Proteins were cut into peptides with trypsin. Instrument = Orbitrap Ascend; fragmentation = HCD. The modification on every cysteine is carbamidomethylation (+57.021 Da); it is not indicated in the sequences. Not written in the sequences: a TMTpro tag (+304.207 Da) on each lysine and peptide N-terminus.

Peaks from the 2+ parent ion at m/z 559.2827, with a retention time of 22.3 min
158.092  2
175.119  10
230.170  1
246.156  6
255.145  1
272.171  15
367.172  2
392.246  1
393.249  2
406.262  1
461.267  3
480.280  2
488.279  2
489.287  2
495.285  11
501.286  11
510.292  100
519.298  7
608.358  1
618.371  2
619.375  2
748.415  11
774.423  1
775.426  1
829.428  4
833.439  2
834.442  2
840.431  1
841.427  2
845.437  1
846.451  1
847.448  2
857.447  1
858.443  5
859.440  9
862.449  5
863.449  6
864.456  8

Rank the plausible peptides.
TTTAS(+79.97)PR
Match probability: 95%

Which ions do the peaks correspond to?
y1-NH3: 158.092
y1: 175.119
y2-NH3: 255.145
y2: 272.171
b1: 406.262
prec-H3PO4++: 510.292
b3: 608.358
b5-H3PO4: 748.415

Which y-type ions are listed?
y1 and y2.

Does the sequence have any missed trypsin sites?
No.

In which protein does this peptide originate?
Microtubule-actin cross-linking factor 1, isoforms 6/7 (MACF1, O94854), residues 3503 to 3509.